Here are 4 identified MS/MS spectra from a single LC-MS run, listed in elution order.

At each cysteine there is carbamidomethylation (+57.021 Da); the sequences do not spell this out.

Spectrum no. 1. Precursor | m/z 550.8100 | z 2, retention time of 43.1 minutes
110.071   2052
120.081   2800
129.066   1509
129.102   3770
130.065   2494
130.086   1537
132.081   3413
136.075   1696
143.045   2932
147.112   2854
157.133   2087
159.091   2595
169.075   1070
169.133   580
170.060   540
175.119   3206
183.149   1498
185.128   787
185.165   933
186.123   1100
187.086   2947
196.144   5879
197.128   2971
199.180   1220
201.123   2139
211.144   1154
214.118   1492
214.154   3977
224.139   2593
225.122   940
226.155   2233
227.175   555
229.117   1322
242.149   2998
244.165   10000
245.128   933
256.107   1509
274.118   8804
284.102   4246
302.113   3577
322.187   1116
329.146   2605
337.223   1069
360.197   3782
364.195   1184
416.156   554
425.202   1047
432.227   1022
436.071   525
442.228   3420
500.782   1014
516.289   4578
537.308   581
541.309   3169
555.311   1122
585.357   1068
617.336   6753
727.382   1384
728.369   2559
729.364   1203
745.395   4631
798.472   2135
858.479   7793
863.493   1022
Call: QILQTGVGQR via the M+1 peak
Confidence in the match: highly likely, 90%
Peak identities:
| m/z | ion |
|---|---|
| 175.119 | y1 |
| 214.118 | internal-GVG |
| 214.154 | a2 |
| 224.139 | b2-H2O |
| 225.122 | b2-NH3 |
| 242.149 | b2 |
| 337.223 | b3-H2O |
| 360.197 | y3 |
| 364.195 | y7-H2O 2+ |
| 516.289 | y5 |
| 541.309 | prec-H2O 2+ |
| 617.336 | y6 |
| 727.382 | y7-H2O |
| 728.369 | y7-NH3 |
| 745.395 | y7 |
| 858.479 | y8 |

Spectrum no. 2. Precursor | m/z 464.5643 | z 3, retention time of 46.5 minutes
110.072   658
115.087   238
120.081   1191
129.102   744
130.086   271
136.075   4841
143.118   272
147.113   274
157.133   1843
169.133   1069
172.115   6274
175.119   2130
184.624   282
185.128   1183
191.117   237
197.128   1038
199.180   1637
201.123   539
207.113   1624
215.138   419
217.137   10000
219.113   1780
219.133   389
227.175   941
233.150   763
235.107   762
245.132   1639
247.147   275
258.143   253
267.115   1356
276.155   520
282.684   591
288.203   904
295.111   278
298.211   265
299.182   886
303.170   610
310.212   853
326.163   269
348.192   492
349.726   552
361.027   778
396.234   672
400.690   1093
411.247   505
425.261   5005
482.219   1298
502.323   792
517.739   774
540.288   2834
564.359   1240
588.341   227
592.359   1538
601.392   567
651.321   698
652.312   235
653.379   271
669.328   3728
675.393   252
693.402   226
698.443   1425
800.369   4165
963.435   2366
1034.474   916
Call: MILAYMEDHLR
Confidence in the match: almost certain, 99%
Peak identities:
| m/z | ion |
|---|---|
| 110.072 | imm. H |
| 136.075 | imm. Y |
| 157.133 | internal-LA-CO |
| 175.119 | y1 |
| 185.128 | internal-LA |
| 199.180 | internal-IL-CO |
| 207.113 | internal-AY-CO |
| 217.137 | a2 |
| 227.175 | internal-IL |
| 235.107 | internal-AY |
| 245.132 | b2 |
| 267.115 | internal-YM-CO |
| 288.203 | y2 |
| 295.111 | internal-YM |
| 298.211 | internal-ILA |
| 326.163 | y5-H2O 2+ |
| 348.192 | internal-LAY |
| 400.690 | y6 2+ |
| 425.261 | y3 |
| 482.219 | y7 2+ |
| 517.739 | y8 2+ |
| 540.288 | y4 |
| 651.321 | y5-H2O |
| 669.328 | y5 |
| 800.369 | y6 |
| 963.435 | y7 |
| 1034.474 | y8 |

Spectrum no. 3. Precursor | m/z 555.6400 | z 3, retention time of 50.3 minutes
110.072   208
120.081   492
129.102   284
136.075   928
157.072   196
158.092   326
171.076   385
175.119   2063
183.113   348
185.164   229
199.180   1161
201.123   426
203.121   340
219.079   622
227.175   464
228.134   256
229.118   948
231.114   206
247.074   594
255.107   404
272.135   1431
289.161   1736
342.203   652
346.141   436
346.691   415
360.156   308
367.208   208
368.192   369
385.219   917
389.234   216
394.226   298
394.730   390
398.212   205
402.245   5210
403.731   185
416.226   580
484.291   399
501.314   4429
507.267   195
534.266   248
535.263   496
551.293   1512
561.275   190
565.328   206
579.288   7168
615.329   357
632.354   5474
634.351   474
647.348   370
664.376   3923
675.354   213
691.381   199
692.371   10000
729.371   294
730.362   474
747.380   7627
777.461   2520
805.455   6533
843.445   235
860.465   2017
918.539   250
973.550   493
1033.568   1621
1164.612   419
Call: RTGTYILIDMVLNR
Confidence in the match: almost certain, 99%
Peak identities:
| m/z | ion |
|---|---|
| 136.075 | imm. Y |
| 158.092 | b3 2+ |
| 175.119 | y1 |
| 199.180 | internal-IL-CO |
| 201.123 | internal-ID-CO |
| 203.121 | internal-MV-CO |
| 219.079 | internal-DM-CO |
| 227.175 | internal-IL |
| 228.134 | internal-LN |
| 229.118 | internal-ID |
| 231.114 | internal-MV |
| 247.074 | internal-DM |
| 272.135 | y2-NH3 |
| 289.161 | y2 |
| 342.203 | internal-LID |
| 346.141 | internal-DMV |
| 346.691 | b6 2+ |
| 360.156 | internal-IDM |
| 385.219 | y3-NH3 |
| 394.226 | b7-H2O 2+ |
| 398.212 | b4-H2O |
| 402.245 | y3 |
| 416.226 | b4 |
| 484.291 | y4-NH3 |
| 501.314 | y4 |
| 551.293 | a5 |
| 561.275 | b5-H2O |
| 579.288 | b5 |
| 615.329 | y5-NH3 |
| 632.354 | y5 |
| 664.376 | a6 |
| 692.371 | b6 |
| 729.371 | y6-H2O |
| 747.380 | y6 |
| 777.461 | a7 |
| 805.455 | b7 |
| 843.445 | y7-NH3 |
| 860.465 | y7 |
| 918.539 | b8 |
| 973.550 | y8 |
| 1033.568 | b9 |
| 1164.612 | b10 |

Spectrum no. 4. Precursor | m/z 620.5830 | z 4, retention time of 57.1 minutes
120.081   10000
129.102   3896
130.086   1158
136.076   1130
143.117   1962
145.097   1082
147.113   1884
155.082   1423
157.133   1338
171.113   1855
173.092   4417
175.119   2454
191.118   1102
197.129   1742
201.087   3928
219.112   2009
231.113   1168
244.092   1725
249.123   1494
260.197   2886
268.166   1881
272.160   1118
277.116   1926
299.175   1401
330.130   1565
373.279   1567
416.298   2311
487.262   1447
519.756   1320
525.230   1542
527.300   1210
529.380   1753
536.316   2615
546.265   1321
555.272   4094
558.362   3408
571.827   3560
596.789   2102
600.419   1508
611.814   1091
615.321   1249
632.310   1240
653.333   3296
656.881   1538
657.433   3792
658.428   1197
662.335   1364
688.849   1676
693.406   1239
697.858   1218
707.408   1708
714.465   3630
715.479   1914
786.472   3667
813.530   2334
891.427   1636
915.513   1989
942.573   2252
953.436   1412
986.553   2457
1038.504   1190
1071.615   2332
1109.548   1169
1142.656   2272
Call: RSKDQFEFALTAVAEEVNAILK
Confidence in the match: almost certain, 99%
Peak identities:
| m/z | ion |
|---|---|
| 120.081 | imm. F |
| 129.102 | y1-H2O |
| 130.086 | y1-NH3 |
| 143.117 | internal-AV-CO |
| 145.097 | internal-TA-CO |
| 147.113 | y1 |
| 155.082 | internal-TA-H2O |
| 171.113 | internal-AV |
| 173.092 | internal-TA |
| 191.118 | internal-FA-CO |
| 201.087 | internal-AE |
| 219.112 | internal-FA |
| 244.092 | internal-DQ |
| 249.123 | internal-FE-CO |
| 260.197 | y2 |
| 272.160 | internal-TAV |
| 277.116 | internal-FE |
| 330.130 | internal-AEE |
| 373.279 | y3 |
| 487.262 | b4 |
| 519.756 | b8 2+ |
| 546.265 | b9-H2O 2+ |
| 555.272 | b9 2+ |
| 558.362 | y5 |
| 611.814 | b10 2+ |
| 615.321 | b5 |
| 653.333 | b11-H2O 2+ |
| 657.433 | y6 |
| 662.335 | b11 2+ |
| 688.849 | b12-H2O 2+ |
| 697.858 | b12 2+ |
| 786.472 | y7 |
| 891.427 | b7 |
| 915.513 | y8 |
| 986.553 | y9 |
| 1038.504 | b8 |
| 1109.548 | b9 |

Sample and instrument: This one is from Homo sapiens. Precursors were fragmented using HCD.